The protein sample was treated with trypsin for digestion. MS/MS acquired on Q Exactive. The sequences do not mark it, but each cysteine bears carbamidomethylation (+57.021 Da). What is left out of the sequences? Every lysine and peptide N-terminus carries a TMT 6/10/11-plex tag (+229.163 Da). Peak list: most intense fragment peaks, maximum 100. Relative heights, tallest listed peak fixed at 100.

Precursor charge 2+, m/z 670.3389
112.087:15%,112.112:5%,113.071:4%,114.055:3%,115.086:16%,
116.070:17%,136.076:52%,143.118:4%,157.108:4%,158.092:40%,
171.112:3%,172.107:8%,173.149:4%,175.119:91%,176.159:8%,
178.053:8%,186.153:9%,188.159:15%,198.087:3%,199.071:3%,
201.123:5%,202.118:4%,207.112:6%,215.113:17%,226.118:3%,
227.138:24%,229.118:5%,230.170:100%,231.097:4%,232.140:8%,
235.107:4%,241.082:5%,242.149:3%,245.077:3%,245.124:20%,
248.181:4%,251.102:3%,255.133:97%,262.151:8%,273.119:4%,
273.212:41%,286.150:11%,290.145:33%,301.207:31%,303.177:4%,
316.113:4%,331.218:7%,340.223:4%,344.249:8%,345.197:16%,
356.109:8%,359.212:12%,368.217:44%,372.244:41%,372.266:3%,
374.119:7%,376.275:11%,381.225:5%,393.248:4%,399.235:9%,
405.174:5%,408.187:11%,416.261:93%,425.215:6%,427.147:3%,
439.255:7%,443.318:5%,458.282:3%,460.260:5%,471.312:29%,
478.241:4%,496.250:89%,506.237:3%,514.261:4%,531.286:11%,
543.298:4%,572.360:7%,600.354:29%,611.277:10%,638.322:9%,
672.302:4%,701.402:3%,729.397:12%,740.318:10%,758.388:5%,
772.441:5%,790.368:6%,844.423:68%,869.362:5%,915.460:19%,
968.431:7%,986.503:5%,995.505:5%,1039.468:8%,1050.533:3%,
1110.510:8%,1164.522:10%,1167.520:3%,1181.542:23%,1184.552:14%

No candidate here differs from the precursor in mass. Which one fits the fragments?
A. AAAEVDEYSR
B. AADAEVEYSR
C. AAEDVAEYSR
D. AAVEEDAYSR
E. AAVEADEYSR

D
b and y ions matched in the spectrum: 8 for A, 8 for B, 8 for C, 16 for D and 12 for E.

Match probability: 0.99
Fragment annotation: 175.12 is y(1), 262.15 is y(2), 425.22 is y(3), 496.25 is y(4), 611.28 is y(5), 740.32 is y(6), 869.36 is y(7), 968.43 is y(8), 1039.47 is y(9), 301.21 is b(1), 372.24 is b(2), 471.31 is b(3), 600.35 is b(4), 729.40 is b(5), 844.42 is b(6), 915.46 is b(7), 157.11 is y(1)-H2O, 158.09 is y(1)-NH3, 245.12 is y(2)-NH3, 408.19 is y(3)-NH3, 478.24 is y(4)-H2O, 273.21 is a(1), 344.25 is a(2), 443.32 is a(3), 572.36 is a(4), 701.40 is a(5), 143.12 is AV-CO internal, 171.11 is AV internal, 201.12 is VE-CO internal, 207.11 is AY-CO internal, 229.12 is VE internal, 235.11 is AY internal, 245.08 is ED internal, 251.10 is YS internal, 316.11 is EDA internal, 356.11 is EED-H2O internal, 374.12 is EED internal, 112.09 is imm R-NH3, 136.08 is imm Y, 230.17 is tag ion